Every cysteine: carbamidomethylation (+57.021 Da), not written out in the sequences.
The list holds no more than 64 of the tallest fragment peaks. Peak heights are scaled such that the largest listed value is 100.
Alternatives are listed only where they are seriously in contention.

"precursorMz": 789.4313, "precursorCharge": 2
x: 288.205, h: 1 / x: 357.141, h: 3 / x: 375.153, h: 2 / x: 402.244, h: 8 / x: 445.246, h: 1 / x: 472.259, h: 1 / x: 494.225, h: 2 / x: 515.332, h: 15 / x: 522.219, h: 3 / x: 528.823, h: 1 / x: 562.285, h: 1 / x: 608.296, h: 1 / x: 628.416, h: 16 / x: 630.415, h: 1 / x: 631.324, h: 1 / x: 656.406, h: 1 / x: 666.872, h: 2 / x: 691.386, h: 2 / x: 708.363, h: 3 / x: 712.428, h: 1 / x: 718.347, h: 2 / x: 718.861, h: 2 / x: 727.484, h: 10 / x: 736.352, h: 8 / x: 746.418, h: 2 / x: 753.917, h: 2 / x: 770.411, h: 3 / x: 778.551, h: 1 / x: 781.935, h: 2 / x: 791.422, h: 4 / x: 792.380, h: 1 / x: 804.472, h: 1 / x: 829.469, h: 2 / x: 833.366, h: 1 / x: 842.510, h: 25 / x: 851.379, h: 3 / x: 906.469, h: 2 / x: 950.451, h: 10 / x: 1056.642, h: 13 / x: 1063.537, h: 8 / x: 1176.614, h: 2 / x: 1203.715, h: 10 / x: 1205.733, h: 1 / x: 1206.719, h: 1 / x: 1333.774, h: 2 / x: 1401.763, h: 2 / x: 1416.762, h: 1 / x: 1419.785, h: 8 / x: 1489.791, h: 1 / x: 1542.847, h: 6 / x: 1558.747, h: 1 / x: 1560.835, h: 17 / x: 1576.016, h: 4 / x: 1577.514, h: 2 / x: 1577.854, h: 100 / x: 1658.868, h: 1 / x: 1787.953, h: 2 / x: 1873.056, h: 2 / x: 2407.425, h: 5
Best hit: ASSEFK(hib)DVLLNLR
Reliability: 90%
Precursor mass error: +1.3 ppm
Share of listed intensity explained: 76%
From protein: Wolframin (Wfs1, P56695)
Position in protein: 806-818
Taxon: Mus musculus
Neutral mass: 1576.848 Da
Order not shown by the fragments: L12-R13
Interpreted peaks:
x: 288.205, h: 1, ann: y2 / x: 357.141, h: 3, ann: b4-H2O / x: 375.153, h: 2, ann: b4 / x: 402.244, h: 8, ann: y3 / x: 445.246, h: 1, ann: ? / x: 472.259, h: 1, ann: ? / x: 494.225, h: 2, ann: a5 / x: 515.332, h: 15, ann: y4 / x: 522.219, h: 3, ann: b5 / x: 528.823, h: 1, ann: y8 2+ / x: 562.285, h: 1, ann: ? / x: 608.296, h: 1, ann: ? / x: 628.416, h: 16, ann: y5 / x: 630.415, h: 1, ann: ? / x: 631.324, h: 1, ann: ? / x: 656.406, h: 1, ann: ? / x: 666.872, h: 2, ann: y10 2+ / x: 691.386, h: 2, ann: ? / x: 708.363, h: 3, ann: ? / x: 712.428, h: 1, ann: ? / x: 718.347, h: 2, ann: b6-H2O / x: 718.861, h: 2, ann: ? / x: 727.484, h: 10, ann: y6 / x: 736.352, h: 8, ann: b6 / x: 746.418, h: 2, ann: ? / x: 753.917, h: 2, ann: y12 2+ / x: 770.411, h: 3, ann: ? / x: 778.551, h: 1, ann: ? / x: 781.935, h: 2, ann: ? / x: 791.422, h: 4, ann: ? / x: 792.380, h: 1, ann: ? / x: 804.472, h: 1, ann: ? / x: 829.469, h: 2, ann: ? / x: 833.366, h: 1, ann: b7-H2O / x: 842.510, h: 25, ann: y7 / x: 851.379, h: 3, ann: b7 / x: 906.469, h: 2, ann: ? / x: 950.451, h: 10, ann: b8 / x: 1056.642, h: 13, ann: y8 / x: 1063.537, h: 8, ann: b9 / x: 1176.614, h: 2, ann: b10 / x: 1203.715, h: 10, ann: y9 / x: 1205.733, h: 1, ann: ? / x: 1206.719, h: 1, ann: ? / x: 1333.774, h: 2, ann: ? / x: 1401.763, h: 2, ann: y11-H2O / x: 1416.762, h: 1, ann: ? / x: 1419.785, h: 8, ann: y11 / x: 1489.791, h: 1, ann: y12-NH3 / x: 1542.847, h: 6, ann: ? / x: 1558.747, h: 1, ann: ? / x: 1560.835, h: 17, ann: ? / x: 1576.016, h: 4, ann: ? / x: 1577.514, h: 2, ann: ? / x: 1577.854, h: 100, ann: precursor / x: 1658.868, h: 1, ann: ? / x: 1787.953, h: 2, ann: ? / x: 1873.056, h: 2, ann: ? / x: 2407.425, h: 5, ann: ?

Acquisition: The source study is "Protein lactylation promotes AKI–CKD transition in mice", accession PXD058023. Organism: Mus musculus. Experimental condition: material: kidney. Protease used: trypsin. Acquisition instrument: timsTOF Pro. Processing: isotope clusters collapsed and converted to charge 1; other peaks left as measured.